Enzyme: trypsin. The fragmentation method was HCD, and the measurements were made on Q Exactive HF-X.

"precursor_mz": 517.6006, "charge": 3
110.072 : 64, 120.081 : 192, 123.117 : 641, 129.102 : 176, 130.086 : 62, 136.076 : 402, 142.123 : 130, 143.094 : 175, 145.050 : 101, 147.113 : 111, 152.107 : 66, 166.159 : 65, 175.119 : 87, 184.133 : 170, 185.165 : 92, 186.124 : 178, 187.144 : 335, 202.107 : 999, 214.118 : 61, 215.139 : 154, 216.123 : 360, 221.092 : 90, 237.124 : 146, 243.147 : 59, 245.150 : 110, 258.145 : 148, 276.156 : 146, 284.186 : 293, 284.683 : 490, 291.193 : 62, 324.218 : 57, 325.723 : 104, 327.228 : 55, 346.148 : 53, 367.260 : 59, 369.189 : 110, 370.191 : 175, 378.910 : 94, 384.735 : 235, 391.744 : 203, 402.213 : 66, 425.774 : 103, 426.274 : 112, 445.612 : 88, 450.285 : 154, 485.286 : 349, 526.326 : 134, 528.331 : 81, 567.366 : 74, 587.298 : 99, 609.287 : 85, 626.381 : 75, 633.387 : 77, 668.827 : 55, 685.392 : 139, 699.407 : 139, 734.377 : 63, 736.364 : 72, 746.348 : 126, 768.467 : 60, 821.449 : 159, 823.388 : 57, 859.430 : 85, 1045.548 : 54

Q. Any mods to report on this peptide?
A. No.

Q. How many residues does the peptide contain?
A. The peptide has 14 residues.

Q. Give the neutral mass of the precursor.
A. Evaluating 3 × (m/z − 1.00728) gives 1549.780 Da.

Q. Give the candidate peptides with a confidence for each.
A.
  LTYGASVLHAFDEK: 99%

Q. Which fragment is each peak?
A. 147.113 = y1, 276.156 = y2, 609.287 = y5, 746.348 = y6, 859.430 = y7, 587.298 = y11 2+, 668.827 = y12 2+, 215.139 = b2, 129.102 = y1-H2O, 130.086 = y1-NH3, 258.145 = y2-H2O, 187.144 = a2, 110.072 = immonium H, 120.081 = immonium F, 136.076 = immonium Y